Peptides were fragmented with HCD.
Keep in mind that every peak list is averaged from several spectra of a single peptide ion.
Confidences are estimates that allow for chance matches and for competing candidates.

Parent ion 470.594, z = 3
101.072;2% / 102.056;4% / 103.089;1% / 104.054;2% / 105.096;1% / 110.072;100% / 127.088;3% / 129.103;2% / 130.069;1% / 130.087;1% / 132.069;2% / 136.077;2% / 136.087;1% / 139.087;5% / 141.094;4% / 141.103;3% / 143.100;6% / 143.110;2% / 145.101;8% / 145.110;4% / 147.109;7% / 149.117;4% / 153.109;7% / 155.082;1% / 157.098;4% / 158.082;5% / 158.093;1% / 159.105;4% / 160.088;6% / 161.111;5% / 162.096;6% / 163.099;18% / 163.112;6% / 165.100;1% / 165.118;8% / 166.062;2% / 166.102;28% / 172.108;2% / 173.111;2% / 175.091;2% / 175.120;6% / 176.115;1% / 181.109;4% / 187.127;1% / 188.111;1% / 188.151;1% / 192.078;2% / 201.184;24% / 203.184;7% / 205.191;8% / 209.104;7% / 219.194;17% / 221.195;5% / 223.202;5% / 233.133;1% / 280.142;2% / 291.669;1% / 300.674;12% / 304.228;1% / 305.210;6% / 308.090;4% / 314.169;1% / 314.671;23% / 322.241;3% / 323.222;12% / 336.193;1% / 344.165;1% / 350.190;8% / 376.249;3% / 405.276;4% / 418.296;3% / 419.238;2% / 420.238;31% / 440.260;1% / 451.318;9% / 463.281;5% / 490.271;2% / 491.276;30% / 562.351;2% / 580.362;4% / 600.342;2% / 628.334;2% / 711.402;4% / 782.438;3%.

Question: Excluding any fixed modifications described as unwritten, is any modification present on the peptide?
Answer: Yes. Modification entry: an iTRAQ 8-plex tag on the N-terminus and an iTRAQ 8-plex tag on K7.

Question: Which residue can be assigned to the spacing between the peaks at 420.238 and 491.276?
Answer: The gap amounts to 71.038; the matching residue is alanine (A) at residue mass 71.037.

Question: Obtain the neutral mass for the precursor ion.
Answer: 1408.760 Da, found by subtracting 1.00728 from the m/z and multiplying the difference by 3.

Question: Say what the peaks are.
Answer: imm(E) 102.056; imm(M) 104.054; imm(H) 110.072; internal-AH-28 181.109; internal-AH 209.104; internal-AHA 280.142; whole tag 305.210; b3(2+) 314.671; b4(2+) 350.190; b1 420.238; y1 451.318; a2 463.281; b2 491.276; y2-18 562.351; y2 580.362; a3 600.342; b3 628.334; y3 711.402; y4 782.438

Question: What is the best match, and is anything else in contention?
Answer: [+304.2054]-DAHAMEK[+304.2054] (prob. 99%)